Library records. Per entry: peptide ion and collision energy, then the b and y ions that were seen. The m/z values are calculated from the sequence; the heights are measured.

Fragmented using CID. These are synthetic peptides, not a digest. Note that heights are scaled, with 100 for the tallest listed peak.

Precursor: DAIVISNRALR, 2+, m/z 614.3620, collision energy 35
175.119 2 y1
187.071 2 b2
300.155 13 b3
359.240 3 y3
399.224 6 b4
415.254 2 y7++
464.788 5 y8++
512.308 2 b5
521.330 2 y9++
556.849 100 y10++
599.340 2 b6
716.416 4 y6
829.500 4 y7
869.484 3 b8
928.569 2 y8
940.521 3 b9
1053.605 14 b10

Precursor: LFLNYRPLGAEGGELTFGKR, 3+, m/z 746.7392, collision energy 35
261.160 10 b2
304.679 3 y5++
360.235 6 y3
361.221 3 y6++
374.244 3 b3
425.743 4 y7++
454.253 3 y8++
482.764 11 y9++
488.287 3 b4
507.304 8 y4
509.298 4 b8++
537.808 3 b9++
547.285 8 y10++
573.327 10 b10++
582.804 4 y11++
608.352 21 y5
611.315 14 y12++
637.848 4 b11++
651.350 10 b5
666.359 6 b12++
667.857 11 y13++
694.870 7 b13++
716.383 17 y14++
721.436 17 y6
759.391 7 b14++
794.434 13 y15++
807.451 13 b6
815.933 4 b15++
850.478 7 y7
866.457 3 b16++
875.965 10 y16++
904.504 3 b7
907.500 10 y8
932.987 56 y17++
964.521 20 y9
968.502 4 b18++
989.529 100 y18++
1017.588 10 b8
1032.549 3 b19++
1063.063 7 y19++
1074.609 4 b9
1093.564 3 y10
1145.647 6 b10
1221.622 1 y12
1274.689 6 b11
1388.732 3 b13

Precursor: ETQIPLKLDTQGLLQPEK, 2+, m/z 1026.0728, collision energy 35
359.156 7 b3
373.208 32 y3
472.240 4 b4
501.267 4 y4
569.293 1 b5
614.351 6 y5
662.859 3 b12++
682.377 2 b6
685.388 3 y12++
719.401 1 b13++
727.435 3 y6
741.930 1 y13++
775.943 1 b14++
784.456 13 y7
790.456 37 y14++
810.472 1 b7
846.998 14 y15++
888.499 1 b16++
911.028 3 y16++
912.515 4 y8
923.556 7 b8
953.020 2 b17++
961.552 19 y17++
1013.563 26 y9
1038.583 11 b9
1128.589 25 y10
1139.631 1 b10
1241.674 35 y11
1267.689 3 b11
1324.711 1 b12
1369.769 15 y12
1437.795 4 b13
1482.853 4 y13
1550.879 10 b14
1579.905 100 y14
1678.937 30 b15
1692.990 2 y15

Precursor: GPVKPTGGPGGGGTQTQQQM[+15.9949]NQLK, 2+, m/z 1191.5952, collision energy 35
502.298 7 y4
580.345 7 b6
637.367 13 b7
649.334 7 y5
694.388 13 b8
848.462 7 b10
905.451 20 y7
962.505 7 b12
1000.976 53 y20++
1019.527 7 b13
1033.510 60 y8
1065.024 100 y21++
1114.558 7 y22++
1118.542 13 b23++
1120.575 13 b14
1134.557 13 y9
1248.633 13 b15
1349.681 13 b16
1477.739 27 b17
1605.798 20 b18
1688.802 13 y16
1733.857 13 b19
1745.823 7 y17
1802.845 7 y18

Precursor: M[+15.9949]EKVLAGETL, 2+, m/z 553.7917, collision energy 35
233.150 24 y2
277.085 2 b2
362.192 2 y3
405.180 3 b3
419.214 4 y4
437.721 11 b8++
488.244 100 b9++
490.251 13 y5
504.249 8 b4
603.335 7 y6
617.333 19 b5
688.370 25 b6
702.403 3 y7
745.391 6 b7
830.498 4 y8
874.434 43 b8
975.482 5 b9

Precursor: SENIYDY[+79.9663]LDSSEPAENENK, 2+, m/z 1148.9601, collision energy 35
390.198 1 y3
444.209 3 b4
504.241 10 y4
607.272 3 b5
633.284 6 y5
704.321 3 y6
722.299 3 b6
788.314 1 y13++
801.374 100 y7
927.359 4 y15++
930.416 23 y8
965.329 12 b7
983.901 4 y16++
1017.448 25 y9
1040.923 7 y17++
1078.413 15 b8
1104.480 33 y10
1105.444 7 y18++
1193.440 22 b9
1219.507 26 y11
1280.472 19 b10
1332.591 19 y12
1367.504 5 b11
1496.547 29 b12
1575.621 10 y13
1664.636 4 b14
1690.648 13 y14
1793.679 8 b15
1853.711 14 y15
1907.722 2 b16

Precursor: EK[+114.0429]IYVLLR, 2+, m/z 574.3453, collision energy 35
175.119 18 y1
288.203 44 y2
372.188 19 b2
374.205 30 b5++
388.755 6 y6++
401.287 100 y3
430.747 1 b6++
485.272 22 b3
487.289 31 b7++
500.355 46 y4
509.824 32 y7++
648.335 5 b4
663.419 99 y5
747.404 10 b5
776.503 80 y6
860.488 9 b6
973.572 10 b7
1018.641 2 y7

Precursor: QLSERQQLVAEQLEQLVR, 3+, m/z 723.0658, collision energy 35
274.187 13 y2
329.182 3 b3
387.271 8 y3
443.261 1 y7++
492.267 7 b8++
515.330 14 y4
541.801 13 b9++
543.301 4 y9++
577.320 12 b10++
592.835 4 y10++
614.326 2 b5
641.841 10 b11++
644.373 31 y5
649.377 2 y11++
705.870 29 b12++
713.407 19 y12++
742.384 3 b6
757.457 15 y6
762.412 31 b13++
777.436 1 y13++
826.934 17 b14++
855.487 2 y14++
870.443 2 b7
885.515 11 y7
890.963 20 b15++
920.008 2 y15++
947.505 65 b16++
963.524 18 y16++
983.527 7 b8
997.039 100 b17++
1014.558 10 y8
1020.066 3 y17++
1082.595 6 b9
1085.595 13 y9
1153.632 1 b10
1184.663 3 y10
1282.675 2 b11

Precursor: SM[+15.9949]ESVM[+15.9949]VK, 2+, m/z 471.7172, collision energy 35
147.113 6 y1
235.075 27 b2
246.181 5 y2
246.646 1 y4++
364.117 13 b3
393.217 13 y3
428.201 16 y7++
451.149 5 b4
492.285 10 y4
550.218 3 b5
579.317 29 y5
697.253 3 b6
708.360 100 y6
796.322 14 b7

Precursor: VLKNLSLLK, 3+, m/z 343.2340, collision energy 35
147.113 3 y1
187.144 3 y3++
213.160 16 b2
228.152 2 b4++
230.660 4 y4++
260.197 7 y2
284.694 5 b5++
287.202 3 y5++
328.211 15 b6++
373.281 25 y3
384.753 1 b7++
408.271 100 y7++
441.295 2 b8++
455.298 2 b4
460.313 15 y4
464.813 70 y8++
568.382 2 b5
573.397 1 y5
655.414 1 b6
687.440 3 y6

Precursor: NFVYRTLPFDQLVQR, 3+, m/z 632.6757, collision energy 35
262.119 9 b2
303.178 4 y2
361.187 12 b3
402.246 10 y3
447.745 9 b7++
496.272 3 b8++
501.772 38 y8++
515.330 4 y4
558.314 2 y9++
569.806 2 b9++
643.389 3 y5
686.888 2 y11++
691.349 5 b11++
747.891 13 b12++
758.416 3 y6
768.420 50 y12++
781.399 2 b6
797.425 5 b13++
817.954 100 y13++
861.454 6 b14++
894.483 17 b7
905.484 2 y7
1002.537 21 y8

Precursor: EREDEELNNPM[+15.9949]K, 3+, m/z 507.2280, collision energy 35
147.113 2 y1
253.126 1 y4++
286.151 2 b2
294.148 5 y2
310.147 9 y5++
330.135 2 b5++
366.689 26 y6++
391.201 41 y3
394.656 15 b6++
415.194 1 b3
431.210 7 y7++
451.199 58 b7++
495.732 100 y8++
530.221 4 b4
565.241 38 b9++
613.768 2 b10++
619.287 87 y5
659.263 11 b5
687.286 30 b11++
695.817 2 y11++
732.371 20 y6
788.306 35 b6
861.413 3 y7
901.390 8 b7
1015.433 2 b8